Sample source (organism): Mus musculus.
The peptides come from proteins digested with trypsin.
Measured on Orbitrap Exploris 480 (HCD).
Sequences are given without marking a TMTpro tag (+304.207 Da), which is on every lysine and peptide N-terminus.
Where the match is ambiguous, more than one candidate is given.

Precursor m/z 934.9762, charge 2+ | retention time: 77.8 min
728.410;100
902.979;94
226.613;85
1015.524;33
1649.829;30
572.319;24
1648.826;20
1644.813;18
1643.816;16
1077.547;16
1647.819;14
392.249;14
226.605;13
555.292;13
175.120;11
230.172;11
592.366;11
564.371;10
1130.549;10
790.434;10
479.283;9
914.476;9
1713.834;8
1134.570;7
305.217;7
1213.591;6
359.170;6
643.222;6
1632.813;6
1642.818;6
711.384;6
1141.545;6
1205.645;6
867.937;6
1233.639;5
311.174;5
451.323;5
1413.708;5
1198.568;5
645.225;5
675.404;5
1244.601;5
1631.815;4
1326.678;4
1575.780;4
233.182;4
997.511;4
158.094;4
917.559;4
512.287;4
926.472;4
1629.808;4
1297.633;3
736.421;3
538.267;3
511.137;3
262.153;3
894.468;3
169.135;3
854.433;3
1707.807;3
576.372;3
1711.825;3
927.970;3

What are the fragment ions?
158.094 y1-NH3, 175.120 y1, 262.153 y2, 305.217 intact tag, 311.174 int(PVN), 359.170 y3-NH3, 392.249 b1, 479.283 b2, 555.292 y5-NH3, 564.371 a3, 572.319 y5, 592.366 b3, 675.404 b4-CH4SO, 711.384 y7-NH3, 728.410 y7, 790.434 b5-CH4SO, 854.433 b5, 902.979 parent-CH4SO^2+, 914.476 y9, 926.472 parent-NH3^2+, 997.511 y10-H2O, 1015.524 y10, 1077.547 b8-CH4SO, 1130.549 y11, 1134.570 b9-CH4SO, 1141.545 b8, 1198.568 b9, 1213.591 y12-CH4SO, 1233.639 b10-CH4SO, 1297.633 b10, 1326.678 y13-CH4SO, 1413.708 y14-CH4SO

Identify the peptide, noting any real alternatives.
SSLM(+15.99)DTADGVPVNSR
P(correct): 0.99

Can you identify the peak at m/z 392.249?
m/z 392.249 is due to b1, that is, the first residue (S), charge 1+.

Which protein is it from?
Disco-interacting protein 2 homolog B (Dip2b, Q3UH60), residues 255 to 269.

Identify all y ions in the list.
y1, y2, y5, y7, y9, y10 and y11.

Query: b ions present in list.
b1, b2, b3, b5, b8, b9 and b10.